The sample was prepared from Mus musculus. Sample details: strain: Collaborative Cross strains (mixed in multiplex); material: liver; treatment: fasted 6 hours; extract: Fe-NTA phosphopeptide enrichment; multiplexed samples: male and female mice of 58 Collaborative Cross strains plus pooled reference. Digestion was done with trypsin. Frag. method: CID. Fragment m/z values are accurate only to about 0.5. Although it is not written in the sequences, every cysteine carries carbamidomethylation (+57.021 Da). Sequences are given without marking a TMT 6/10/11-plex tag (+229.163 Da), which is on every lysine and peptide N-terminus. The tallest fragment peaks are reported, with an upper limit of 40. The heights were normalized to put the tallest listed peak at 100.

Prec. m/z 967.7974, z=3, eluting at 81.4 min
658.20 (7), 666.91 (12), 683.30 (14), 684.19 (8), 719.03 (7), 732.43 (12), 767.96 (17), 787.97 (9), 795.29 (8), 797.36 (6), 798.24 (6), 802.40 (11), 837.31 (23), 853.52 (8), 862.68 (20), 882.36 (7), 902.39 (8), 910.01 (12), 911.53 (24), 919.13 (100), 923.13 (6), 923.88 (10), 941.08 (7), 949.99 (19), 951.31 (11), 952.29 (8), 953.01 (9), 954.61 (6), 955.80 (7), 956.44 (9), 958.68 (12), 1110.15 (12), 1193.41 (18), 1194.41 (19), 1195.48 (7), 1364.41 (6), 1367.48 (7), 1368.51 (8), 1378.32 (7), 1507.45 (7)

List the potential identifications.
TQAQHSS[+79.9663]PGEMASSPQGLDNPALLR
Estimated probability: 90%
Close rivals: TQAQHS[+79.9663]SPGEMASSPQGLDNPALLR (5%)
The doubt is over which residue is modified.

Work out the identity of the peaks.
911.53 is y8 | 1193.41 is y11 | 767.96 is b12²⁺ | 683.30 is y6 | 1110.15 is b19²⁺ | 732.43 is b11²⁺ | 958.68 is b16-H2O²⁺ or b16-NH3²⁺ | 666.91 is b10²⁺ | 951.31 is b7-H3PO4 or y9-NH3 | 802.40 is b13-H2O²⁺ | 795.29 is b5 | 719.03 is b12-H3PO4²⁺ | 1367.48 is y13 | 882.36 is b6 | 658.20 is b4 | 1364.41 is b24²⁺

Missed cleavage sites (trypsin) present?
No.

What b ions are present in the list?
b4, b5, b6, b10, b11, b12, b19 and b24.

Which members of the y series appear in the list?
y6, y8, y11 and y13.